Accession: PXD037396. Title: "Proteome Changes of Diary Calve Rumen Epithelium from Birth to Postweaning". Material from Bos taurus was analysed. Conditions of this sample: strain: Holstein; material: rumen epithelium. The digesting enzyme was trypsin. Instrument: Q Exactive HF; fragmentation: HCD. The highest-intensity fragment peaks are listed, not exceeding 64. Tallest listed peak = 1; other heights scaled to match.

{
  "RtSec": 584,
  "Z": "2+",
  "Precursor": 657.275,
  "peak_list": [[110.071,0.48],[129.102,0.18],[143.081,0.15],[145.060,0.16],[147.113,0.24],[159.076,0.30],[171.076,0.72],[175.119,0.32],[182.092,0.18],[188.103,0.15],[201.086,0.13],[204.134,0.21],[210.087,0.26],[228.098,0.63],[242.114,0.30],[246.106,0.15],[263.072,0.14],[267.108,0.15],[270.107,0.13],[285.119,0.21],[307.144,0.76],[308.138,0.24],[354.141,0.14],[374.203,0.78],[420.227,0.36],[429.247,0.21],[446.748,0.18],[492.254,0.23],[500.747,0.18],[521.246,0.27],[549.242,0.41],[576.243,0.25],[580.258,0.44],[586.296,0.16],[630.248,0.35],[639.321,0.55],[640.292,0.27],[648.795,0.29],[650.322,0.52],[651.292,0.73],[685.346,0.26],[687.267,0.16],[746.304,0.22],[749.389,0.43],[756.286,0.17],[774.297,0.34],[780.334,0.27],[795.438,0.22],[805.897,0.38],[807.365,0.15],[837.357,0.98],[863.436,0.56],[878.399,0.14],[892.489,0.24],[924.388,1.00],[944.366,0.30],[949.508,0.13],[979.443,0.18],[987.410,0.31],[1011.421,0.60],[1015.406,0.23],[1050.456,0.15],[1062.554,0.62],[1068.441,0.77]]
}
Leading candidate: GSTGSSGEAC[Carbamidomethyl]LC[Carbamidomethyl]K (99%)
Elemental formula: C49H84N16O22S2; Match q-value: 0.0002; Organism: Bos taurus; Order taken from the database: G1-S2
Ion assignments: y1-H2O 129.102; b2 145.060; y1 147.113; b3-H2O 228.098; b3 246.106; b4-H2O 285.119; y2 307.144; y3 420.227; y11-H2O^2 576.243; y4 580.258; y5 651.292; y6 780.334; y7 837.357; y8 924.388; y9 1011.421; y10 1068.441